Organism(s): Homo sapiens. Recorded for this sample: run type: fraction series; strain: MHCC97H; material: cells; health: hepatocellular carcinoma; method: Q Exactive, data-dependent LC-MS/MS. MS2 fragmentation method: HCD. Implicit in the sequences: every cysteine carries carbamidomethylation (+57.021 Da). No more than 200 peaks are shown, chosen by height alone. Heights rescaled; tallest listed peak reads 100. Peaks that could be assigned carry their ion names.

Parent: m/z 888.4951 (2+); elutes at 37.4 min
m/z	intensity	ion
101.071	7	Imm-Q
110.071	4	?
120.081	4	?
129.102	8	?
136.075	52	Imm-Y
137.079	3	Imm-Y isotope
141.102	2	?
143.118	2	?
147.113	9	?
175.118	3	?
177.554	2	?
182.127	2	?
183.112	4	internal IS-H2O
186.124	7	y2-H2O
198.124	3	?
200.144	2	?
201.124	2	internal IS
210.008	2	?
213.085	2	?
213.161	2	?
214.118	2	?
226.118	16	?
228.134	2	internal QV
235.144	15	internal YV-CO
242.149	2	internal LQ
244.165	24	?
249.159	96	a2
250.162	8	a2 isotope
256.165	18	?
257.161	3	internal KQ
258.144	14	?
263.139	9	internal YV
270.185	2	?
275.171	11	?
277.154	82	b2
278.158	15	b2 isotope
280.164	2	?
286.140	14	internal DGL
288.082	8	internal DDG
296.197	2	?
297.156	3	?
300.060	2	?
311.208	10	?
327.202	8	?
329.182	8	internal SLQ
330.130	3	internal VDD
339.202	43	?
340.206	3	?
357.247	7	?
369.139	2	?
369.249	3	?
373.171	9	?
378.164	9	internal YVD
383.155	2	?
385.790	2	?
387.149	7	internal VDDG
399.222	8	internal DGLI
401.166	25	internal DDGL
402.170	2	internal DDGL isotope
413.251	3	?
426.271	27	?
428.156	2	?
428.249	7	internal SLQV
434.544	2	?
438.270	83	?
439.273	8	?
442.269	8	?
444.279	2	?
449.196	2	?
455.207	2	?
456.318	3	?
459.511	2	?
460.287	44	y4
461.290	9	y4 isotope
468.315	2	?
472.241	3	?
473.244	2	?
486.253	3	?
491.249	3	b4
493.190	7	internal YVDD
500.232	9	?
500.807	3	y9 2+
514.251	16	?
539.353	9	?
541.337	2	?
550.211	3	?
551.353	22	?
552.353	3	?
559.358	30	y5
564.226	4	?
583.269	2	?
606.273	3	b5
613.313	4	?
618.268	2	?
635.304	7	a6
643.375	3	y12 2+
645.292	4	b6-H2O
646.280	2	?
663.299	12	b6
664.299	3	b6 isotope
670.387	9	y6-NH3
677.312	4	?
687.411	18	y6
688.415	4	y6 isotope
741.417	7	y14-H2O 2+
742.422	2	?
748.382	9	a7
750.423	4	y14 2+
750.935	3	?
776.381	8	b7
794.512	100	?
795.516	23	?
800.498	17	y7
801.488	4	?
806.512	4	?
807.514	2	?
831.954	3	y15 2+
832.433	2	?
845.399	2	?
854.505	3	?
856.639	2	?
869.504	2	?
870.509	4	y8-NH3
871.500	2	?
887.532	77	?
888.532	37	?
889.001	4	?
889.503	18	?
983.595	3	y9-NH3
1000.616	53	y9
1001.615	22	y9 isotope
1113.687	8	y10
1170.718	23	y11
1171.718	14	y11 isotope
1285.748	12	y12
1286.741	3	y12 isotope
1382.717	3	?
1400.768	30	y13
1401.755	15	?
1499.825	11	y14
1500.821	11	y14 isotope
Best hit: IYVDDGLISLQVKQKG (confidence 0.99)
Theoretical neutral mass: 1774.9829 Da
Matched intensity: 51%
Backbone bonds with an ion: 11 of 15
Observed mass: 1774.976 Da
Order not fixed by the main ion series: I8-S9, K13-G16